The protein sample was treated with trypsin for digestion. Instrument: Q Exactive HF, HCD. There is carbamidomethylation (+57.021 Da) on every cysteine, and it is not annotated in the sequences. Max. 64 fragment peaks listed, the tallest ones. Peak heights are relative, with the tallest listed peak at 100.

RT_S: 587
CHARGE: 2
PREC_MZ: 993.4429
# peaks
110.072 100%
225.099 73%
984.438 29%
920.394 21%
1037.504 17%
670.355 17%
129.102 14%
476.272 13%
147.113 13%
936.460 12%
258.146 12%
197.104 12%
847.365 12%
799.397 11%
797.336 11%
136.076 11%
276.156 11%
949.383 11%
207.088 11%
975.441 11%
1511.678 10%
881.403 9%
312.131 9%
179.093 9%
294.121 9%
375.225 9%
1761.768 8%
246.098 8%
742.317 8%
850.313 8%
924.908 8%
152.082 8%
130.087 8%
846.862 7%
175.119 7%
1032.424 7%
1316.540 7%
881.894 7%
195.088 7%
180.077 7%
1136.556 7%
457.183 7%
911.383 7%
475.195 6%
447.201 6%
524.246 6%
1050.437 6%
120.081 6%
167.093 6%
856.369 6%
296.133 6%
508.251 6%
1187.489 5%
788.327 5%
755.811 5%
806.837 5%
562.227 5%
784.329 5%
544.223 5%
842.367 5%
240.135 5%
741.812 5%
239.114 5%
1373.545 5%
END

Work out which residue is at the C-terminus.
Lysine, K.

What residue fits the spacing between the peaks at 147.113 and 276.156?
Gap: 129.043 | Match: glutamate (E) | Residue mass: 129.043

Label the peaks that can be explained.
147.113 [y1+]; 276.156 [y2+]; 375.225 [y3+]; 476.272 [y4+]; 670.355 [y6+]; 799.397 [y7+]; 936.460 [y8+]; 1037.504 [y9+]; 1136.556 [y10+]; 1511.678 [y13+]; 1761.768 [y15+]; 881.403 [y15++]; 924.908 [y16++]; 225.099 [b2+]; 312.131 [b3+]; 475.195 [b4+]; 562.227 [b5+]; 850.313 [b7+]; 949.383 [b8+]; 1050.437 [b9+]; 1187.489 [b10+]; 1316.540 [b11+]; 1373.545 [b12+]; 755.811 [b13++]; 920.394 [b16++]; 129.102 [y1-H2O+]; 130.087 [y1-NH3+]; 258.146 [y2-H2O+]; 207.088 [b2-H2O+]; 294.121 [b3-H2O+]; 457.183 [b4-H2O+]; 544.223 [b5-H2O+]; 1032.424 [b9-H2O+]; 797.336 [b14-H2O++]; 846.862 [b15-H2O++]; 847.365 [b15-NH3++]; 911.383 [b16-H2O++]; 197.104 [a2+]; 447.201 [a4+]; 984.438 [precursor-H2O++]; 167.093 [GH-CO internal]; 195.088 [GH internal]; 239.114 [TH internal]; 110.072 [imm(H)]; 136.076 [imm(Y)]

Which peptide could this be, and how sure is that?
HSSYSCQVTHEGHTVEK
Reliability: 0.99

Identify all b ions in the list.
b2, b3, b4, b5, b7, b8, b9, b10, b11, b12, b13 and b16.

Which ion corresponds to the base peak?
The annotation at m/z 110.072 is imm(H), which stands for the immonium ion of histidine.

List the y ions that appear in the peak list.
y1, y2, y3, y4, y6, y7, y8, y9, y10, y13, y15 and y16.